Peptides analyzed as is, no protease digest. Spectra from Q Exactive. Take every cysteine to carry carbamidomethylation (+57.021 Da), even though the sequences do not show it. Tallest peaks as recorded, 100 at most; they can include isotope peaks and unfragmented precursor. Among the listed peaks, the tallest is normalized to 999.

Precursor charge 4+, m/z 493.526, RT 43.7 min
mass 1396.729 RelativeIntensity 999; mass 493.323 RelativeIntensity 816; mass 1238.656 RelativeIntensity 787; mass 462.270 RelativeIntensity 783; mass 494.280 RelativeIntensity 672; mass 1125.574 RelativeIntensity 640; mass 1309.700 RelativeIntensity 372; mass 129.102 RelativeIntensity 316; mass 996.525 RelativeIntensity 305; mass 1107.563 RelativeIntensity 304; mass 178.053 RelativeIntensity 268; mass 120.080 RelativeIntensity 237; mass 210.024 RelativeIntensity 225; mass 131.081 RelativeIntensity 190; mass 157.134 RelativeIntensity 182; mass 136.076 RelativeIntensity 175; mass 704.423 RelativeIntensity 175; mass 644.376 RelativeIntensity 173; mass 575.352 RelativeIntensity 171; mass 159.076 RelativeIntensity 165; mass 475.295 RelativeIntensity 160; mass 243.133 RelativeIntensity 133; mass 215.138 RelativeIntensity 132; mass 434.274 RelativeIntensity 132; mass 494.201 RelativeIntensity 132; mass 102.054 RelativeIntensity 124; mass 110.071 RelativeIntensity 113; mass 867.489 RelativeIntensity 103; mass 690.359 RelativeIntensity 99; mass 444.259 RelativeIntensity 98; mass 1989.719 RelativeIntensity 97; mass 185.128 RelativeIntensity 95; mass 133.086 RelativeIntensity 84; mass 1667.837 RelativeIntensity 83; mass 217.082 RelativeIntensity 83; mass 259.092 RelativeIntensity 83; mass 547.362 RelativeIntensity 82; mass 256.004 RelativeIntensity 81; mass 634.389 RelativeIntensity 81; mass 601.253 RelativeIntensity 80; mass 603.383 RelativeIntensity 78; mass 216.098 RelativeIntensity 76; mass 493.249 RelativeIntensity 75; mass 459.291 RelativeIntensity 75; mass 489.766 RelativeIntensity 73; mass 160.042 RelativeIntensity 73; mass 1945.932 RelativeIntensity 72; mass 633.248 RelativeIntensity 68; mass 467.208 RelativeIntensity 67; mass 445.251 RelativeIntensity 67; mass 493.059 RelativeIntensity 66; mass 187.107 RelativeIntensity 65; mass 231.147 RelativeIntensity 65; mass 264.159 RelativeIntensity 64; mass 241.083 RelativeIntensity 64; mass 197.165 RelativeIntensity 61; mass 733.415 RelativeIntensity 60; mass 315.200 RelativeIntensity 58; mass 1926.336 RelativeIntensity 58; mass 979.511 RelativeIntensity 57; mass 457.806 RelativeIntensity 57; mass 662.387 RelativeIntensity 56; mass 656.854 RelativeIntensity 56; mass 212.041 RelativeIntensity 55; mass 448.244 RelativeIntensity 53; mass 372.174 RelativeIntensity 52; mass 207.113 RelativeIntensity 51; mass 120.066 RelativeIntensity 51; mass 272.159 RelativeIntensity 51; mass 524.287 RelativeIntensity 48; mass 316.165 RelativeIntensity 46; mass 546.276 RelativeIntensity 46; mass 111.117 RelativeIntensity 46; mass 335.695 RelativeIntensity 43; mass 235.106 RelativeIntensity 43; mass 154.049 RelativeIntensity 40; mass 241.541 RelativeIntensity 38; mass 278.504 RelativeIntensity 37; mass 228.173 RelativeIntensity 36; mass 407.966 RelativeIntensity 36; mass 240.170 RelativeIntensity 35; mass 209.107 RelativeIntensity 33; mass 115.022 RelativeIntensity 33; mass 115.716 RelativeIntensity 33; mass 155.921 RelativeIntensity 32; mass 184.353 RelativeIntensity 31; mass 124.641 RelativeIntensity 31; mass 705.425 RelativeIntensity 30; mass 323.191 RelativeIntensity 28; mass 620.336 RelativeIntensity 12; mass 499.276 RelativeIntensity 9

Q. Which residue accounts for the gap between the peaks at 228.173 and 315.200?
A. It works out to 87.027, which fits serine (S) (residue mass 87.032).

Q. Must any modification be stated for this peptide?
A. No, none.

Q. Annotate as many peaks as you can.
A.
* 120.066 = y1
* 475.295 = y4
* 603.383 = y5
* 704.423 = y6
* 867.489 = y7
* 996.525 = y8
* 1125.574 = y9
* 1238.656 = y10
* 1309.700 = y11
* 1396.729 = y12
* 228.173 = b2
* 315.200 = b3
* 462.270 = b4
* 575.352 = b5
* 662.387 = b6
* 733.415 = b7
* 102.054 = y1-H2O
* 216.098 = y2-H2O
* 217.082 = y2-NH3
* 979.511 = y8-NH3
* 489.766 = y8-H2O^2
* 1107.563 = y9-H2O
* 690.359 = y12-NH3^2
* 444.259 = b4-H2O
* 445.251 = b4-NH3
* 644.376 = b6-H2O
* 434.274 = a4
* 547.362 = a5
* 634.389 = a6
* 705.425 = a7
* 131.081 = internal SA-CO
* 157.134 = internal AL-CO
* 159.076 = internal SA
* 185.128 = internal AL
* 187.107 = internal VS
* 207.113 = internal SF-CO
* 215.138 = internal LE-CO
* 235.106 = internal SF
* 241.083 = internal EE-H2O
* 243.133 = internal LE
* 259.092 = internal EE
* 272.159 = internal LSA
* 372.174 = internal LEE
* 120.080 = imm. F
* 136.076 = imm. Y

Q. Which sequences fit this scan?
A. KVSFLSALEEYTKKLNT
Assignment confidence: very strong, 99%

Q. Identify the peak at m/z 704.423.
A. m/z 704.423 corresponds to y6, i.e. the last 6 residues (TKKLNT), charge 1+.